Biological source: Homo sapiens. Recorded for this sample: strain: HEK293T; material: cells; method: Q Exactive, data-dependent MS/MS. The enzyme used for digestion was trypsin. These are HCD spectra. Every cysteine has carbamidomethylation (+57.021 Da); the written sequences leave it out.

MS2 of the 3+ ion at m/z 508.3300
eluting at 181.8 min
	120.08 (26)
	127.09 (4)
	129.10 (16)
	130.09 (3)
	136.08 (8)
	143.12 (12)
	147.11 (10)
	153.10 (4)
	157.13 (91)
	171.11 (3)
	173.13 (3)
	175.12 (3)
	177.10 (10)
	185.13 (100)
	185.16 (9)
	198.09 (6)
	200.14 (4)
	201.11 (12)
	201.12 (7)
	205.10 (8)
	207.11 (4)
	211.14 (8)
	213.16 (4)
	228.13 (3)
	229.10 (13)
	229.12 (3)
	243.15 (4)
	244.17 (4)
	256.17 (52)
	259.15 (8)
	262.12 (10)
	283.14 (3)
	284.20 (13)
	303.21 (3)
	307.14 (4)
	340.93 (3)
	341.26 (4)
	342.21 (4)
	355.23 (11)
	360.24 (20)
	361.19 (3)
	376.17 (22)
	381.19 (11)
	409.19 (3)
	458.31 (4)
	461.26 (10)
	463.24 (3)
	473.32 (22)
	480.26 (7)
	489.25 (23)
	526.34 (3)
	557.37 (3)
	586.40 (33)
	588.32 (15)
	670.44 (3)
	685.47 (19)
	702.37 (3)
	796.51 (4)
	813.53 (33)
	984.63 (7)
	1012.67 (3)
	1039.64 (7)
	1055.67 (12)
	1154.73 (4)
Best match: LAAIVAK[+43.0058]QVLLGRK (confident)
PTMs: carbamylation on K7
Chemical formula: C69H127N21O17
Protein match: Large ribosomal subunit protein uL13 (RPL13A, P40429)
Location: 19-32
Observed mass: 1521.968 Da
Stretches of unproven order: L1-A2
Matched peaks: 185.13 [b2+], 157.13 [a2+], 256.17 [b3+], 813.53 [y7+], 586.40 [y5+], 473.32 [y4+], 360.24 [y3+], 685.47 [y6+], 129.10 [y1-H2O+], 284.20 [internal-AIV], 1055.67 [y9+], 143.12 [internal-VA-CO], 355.23 [internal-AAIV], 147.11 [y1+], 185.16 [internal-IV-CO], 984.63 [y8+], 1154.73 [y10+], 213.16 [internal-IV], 200.14 [internal-QV-CO], 342.21 [internal-VAK[+43.0058]], 243.15 [internal-AK[+43.0058]], 171.11 [internal-VA], 130.09 [y1-NH3+], 228.13 [internal-QV], 303.21 [y2+]